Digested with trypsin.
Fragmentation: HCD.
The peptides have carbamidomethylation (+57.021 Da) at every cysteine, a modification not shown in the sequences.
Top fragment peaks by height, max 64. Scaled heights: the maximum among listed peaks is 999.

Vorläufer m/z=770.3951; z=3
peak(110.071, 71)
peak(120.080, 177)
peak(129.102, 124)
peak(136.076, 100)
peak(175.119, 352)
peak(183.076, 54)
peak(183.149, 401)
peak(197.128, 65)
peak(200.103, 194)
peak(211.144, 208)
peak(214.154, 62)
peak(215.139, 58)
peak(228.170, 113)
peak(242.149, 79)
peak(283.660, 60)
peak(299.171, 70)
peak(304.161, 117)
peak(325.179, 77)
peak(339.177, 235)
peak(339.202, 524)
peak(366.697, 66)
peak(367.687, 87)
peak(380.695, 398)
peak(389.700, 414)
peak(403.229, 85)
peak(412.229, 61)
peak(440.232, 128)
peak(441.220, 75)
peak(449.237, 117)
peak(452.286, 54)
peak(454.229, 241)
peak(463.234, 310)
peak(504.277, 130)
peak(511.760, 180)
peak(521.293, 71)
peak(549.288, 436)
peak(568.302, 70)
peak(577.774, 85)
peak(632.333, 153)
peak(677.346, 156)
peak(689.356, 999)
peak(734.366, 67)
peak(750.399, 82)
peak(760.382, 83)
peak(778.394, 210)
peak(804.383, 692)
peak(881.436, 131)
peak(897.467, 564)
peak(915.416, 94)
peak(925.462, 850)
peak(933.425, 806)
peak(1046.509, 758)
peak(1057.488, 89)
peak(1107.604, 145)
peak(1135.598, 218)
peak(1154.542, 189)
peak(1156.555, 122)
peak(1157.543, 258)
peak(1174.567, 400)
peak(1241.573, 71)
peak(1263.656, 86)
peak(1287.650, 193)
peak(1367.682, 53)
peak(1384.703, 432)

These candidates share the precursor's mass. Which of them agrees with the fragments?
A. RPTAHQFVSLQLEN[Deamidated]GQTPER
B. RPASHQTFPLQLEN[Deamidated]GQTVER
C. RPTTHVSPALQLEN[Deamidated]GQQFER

Candidate B.

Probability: 98%
Fragment matches: y1 (175.12), y2 (304.16), y3 (403.23), y4 (504.28), y5 (632.33), y6 (689.36), y7 (804.38), y8 (933.43), y9 (1046.51), y10 (1174.57), y11 (1287.65), y12 (1384.70), b4 (412.23), b5 (549.29), b6 (677.35), b6^2 (339.18), b7 (778.39), b7^2 (389.70), b8 (925.46), b8^2 (463.23), b9^2 (511.76), b10 (1135.60), b10^2 (568.30), b11 (1263.66), y8-H2O (915.42), y10-H2O (1156.56), y10-NH3 (1157.54), y12-NH3 (1367.68), b7-H2O (760.38), b7-H2O^2 (380.70), b8-H2O^2 (454.23), a5 (521.29), a7 (750.40), a8 (897.47), a10 (1107.60), int. PL-CO (183.15), int. PL (211.14), int. LQ-CO (214.15), int. LQ (242.15), int. PLQ (339.20), int. PLQL (452.29), imm(H) (110.07), imm(F) (120.08)